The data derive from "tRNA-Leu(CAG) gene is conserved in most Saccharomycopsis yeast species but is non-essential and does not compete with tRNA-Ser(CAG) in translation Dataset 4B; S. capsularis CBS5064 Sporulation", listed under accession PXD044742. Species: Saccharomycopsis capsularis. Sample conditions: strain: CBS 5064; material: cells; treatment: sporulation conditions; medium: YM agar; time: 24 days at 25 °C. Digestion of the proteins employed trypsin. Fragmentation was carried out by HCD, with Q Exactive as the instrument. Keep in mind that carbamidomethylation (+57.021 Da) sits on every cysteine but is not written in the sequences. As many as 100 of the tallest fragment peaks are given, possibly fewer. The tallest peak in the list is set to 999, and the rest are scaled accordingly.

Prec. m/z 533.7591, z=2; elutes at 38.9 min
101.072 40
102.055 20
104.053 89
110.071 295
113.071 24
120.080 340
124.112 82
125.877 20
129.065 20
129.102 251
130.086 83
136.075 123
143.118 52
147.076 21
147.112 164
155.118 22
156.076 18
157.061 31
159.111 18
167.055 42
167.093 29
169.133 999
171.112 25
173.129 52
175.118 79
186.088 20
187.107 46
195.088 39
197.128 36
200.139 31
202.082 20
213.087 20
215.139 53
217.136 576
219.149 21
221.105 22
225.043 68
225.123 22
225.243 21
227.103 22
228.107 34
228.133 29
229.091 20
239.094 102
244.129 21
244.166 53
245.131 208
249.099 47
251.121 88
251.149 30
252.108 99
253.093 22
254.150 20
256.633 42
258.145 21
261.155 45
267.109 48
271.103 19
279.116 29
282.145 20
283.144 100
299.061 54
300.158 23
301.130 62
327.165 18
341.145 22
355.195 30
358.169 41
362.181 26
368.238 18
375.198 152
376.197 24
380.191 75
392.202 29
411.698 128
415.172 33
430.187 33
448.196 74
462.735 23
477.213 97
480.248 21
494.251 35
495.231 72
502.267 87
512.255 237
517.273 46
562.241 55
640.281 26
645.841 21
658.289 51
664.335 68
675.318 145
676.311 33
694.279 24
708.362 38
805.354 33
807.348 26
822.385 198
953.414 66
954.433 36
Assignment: LMFYHNNK, high, 99%
Mods: none; Intensity explained: 54%; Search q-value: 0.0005
Ions assigned: 104.053 -> imm(M); 110.071 -> imm(H); 120.080 -> imm(F); 129.102 -> y1-H2O; 130.086 -> y1-NH3; 136.075 -> imm(Y); 147.112 -> y1; 217.136 -> a2; 229.091 -> internal-NN; 244.129 -> y2-NH3; 245.131 -> b2; 251.121 -> internal-MF-CO; 252.108 -> internal-HN; 256.633 -> y4++; 261.155 -> y2; 279.116 -> internal-MF; 301.130 -> internal-YH; 358.169 -> y3-NH3; 375.198 -> y3; 392.202 -> b3; 411.698 -> y6++; 415.172 -> internal-YHN; 448.196 -> internal-FYH; 477.213 -> y7++; 495.231 -> y4-NH3; 512.255 -> y4; 562.241 -> internal-FYHN; 658.289 -> y5-NH3; 675.318 -> y5; 805.354 -> y6-NH3; 822.385 -> y6; 953.414 -> y7